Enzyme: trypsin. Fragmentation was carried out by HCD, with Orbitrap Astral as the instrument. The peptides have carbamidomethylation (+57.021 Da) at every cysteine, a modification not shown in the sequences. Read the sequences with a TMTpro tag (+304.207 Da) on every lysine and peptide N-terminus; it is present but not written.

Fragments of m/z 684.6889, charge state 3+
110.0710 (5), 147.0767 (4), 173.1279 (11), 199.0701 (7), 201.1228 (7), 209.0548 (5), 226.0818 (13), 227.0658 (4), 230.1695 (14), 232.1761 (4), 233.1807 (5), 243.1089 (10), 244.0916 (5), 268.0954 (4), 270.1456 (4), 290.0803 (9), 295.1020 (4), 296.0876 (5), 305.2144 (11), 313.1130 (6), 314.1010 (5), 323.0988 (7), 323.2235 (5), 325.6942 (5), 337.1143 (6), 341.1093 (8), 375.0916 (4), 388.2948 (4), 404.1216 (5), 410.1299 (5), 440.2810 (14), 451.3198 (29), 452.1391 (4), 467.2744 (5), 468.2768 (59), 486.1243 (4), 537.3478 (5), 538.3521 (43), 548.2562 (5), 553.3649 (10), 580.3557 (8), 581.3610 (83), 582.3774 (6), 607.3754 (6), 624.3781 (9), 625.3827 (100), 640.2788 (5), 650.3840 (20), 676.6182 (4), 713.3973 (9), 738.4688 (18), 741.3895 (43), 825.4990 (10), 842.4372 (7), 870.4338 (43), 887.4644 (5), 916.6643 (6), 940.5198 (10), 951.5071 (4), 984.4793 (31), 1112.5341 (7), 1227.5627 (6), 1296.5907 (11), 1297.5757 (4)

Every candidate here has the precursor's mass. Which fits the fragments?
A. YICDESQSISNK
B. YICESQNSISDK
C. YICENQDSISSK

C

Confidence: confident
What each peak is: internal SI-CO 173.1279 | internal SI 201.1228 | internal EN-H2O 226.0818 | internal NQ 243.1089 | internal EN 244.0916 | internal CE 290.0803 | cleaved tag 305.2144 | internal CEN 404.1216 | a1 440.2810 | y1 451.3198 | b1 468.2768 | y2 538.3521 | a2 553.3649 | b2 581.3610 | y3-H2O 607.3754 | y3 625.3827 | a3 713.3973 | y4 738.4688 | b3 741.3895 | y5 825.4990 | a4 842.4372 | b4 870.4338 | y6 940.5198 | b5 984.4793 | b6 1112.5341 | b7 1227.5627 | b8-H2O 1296.5907 | b8-NH3 1297.5757